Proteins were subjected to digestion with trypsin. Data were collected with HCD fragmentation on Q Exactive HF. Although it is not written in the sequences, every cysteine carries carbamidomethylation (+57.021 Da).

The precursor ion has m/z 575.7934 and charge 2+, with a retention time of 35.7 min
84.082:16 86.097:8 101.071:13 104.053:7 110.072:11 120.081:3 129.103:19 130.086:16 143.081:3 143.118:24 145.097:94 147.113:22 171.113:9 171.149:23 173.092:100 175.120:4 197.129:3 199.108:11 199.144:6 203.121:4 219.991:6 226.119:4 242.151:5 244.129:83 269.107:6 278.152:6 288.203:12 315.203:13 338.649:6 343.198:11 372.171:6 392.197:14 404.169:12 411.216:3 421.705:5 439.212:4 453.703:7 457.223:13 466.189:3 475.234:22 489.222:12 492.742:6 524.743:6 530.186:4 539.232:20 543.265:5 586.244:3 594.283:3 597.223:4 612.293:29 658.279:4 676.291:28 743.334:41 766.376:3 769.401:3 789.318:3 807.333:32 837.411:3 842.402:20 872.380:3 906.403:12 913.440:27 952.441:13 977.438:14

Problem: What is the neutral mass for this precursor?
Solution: 1149.572 Da, calculated as (m/z − 1.00728) × 2.

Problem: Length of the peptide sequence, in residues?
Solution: Length: 11 residues.

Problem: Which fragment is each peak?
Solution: 147.113 is y1+ | 278.152 is y2+ | 766.376 is y7+ | 837.411 is y8+ | 952.441 is y9+ | 199.144 is b2+ | 129.103 is y1-H2O+ | 130.086 is y1-NH3+ | 171.149 is a2+ | 84.082 is imm K-NH3 | 86.097 is imm L/I | 104.053 is imm M

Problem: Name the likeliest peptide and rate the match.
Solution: VVDASNSSIMK
Confidence in the match: 99%
Next best: none found

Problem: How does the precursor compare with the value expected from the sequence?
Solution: Theory gives m/z 575.7923; the error is then +2.0 ppm.

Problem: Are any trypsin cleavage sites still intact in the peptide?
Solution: No missed sites.